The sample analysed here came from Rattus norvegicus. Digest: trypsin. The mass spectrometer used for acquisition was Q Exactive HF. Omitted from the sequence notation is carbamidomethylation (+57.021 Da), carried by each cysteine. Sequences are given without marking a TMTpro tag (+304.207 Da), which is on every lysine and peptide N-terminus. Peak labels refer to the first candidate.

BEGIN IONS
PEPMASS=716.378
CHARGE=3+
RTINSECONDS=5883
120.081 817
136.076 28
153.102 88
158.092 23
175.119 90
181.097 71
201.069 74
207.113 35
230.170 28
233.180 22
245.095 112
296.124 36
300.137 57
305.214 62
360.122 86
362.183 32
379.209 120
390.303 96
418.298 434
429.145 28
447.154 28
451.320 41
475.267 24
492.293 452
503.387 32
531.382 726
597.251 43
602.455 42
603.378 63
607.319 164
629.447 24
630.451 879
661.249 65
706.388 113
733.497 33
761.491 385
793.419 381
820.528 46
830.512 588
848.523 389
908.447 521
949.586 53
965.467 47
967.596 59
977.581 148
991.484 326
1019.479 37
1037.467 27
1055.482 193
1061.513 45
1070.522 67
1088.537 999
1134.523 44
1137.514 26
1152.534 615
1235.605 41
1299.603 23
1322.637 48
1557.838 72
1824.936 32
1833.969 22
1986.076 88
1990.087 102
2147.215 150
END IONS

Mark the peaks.
* 175.119 = y1 +R
* 379.209 = y3 +GF
* 492.293 = y4 +I
* 607.319 = y5 +D
* 706.388 = y6 +V
* 793.419 = y7 +S
* 908.447 = y8 +D
* 1055.482 = y9 +M[+15.9949]
* 1152.534 = y10 +P
* 1299.603 = y11 +F
* 418.298 = b1 +I
* 531.382 = b2 +I
* 630.451 = b3 +V
* 761.491 = b4 +M
* 848.523 = b5 +S
* 158.092 = y1-NH3
* 362.183 = y3-NH3
* 475.267 = y4-NH3
* 991.484 = y9-CH4SO
* 1037.467 = y9-H2O
* 1088.537 = y10-CH4SO
* 1134.523 = y10-H2O
* 1235.605 = y11-CH4SO
* 1322.637 = y12-CH4SO
* 830.512 = b5-H2O
* 977.581 = b6-H2O
* 390.303 = a1
* 503.387 = a2
* 602.455 = a3
* 733.497 = a4
* 820.528 = a5
* 245.095 = internal PM[+15.9949]
* 360.122 = internal PM[+15.9949]D
* 447.154 = internal PM[+15.9949]DS
* 661.249 = internal PM[+15.9949]DSVD
* 120.081 = imm. F
* 305.214 = intact tag

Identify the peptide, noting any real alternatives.
IIVMSFPM[+15.9949]DSVDIGFR
How sure: 0.99

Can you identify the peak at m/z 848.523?
m/z 848.523 = b5; the first 5 residues (IIVMS), charge 1+.

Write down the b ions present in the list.
b1, b2, b3, b4 and b5.

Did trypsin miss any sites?
No, none.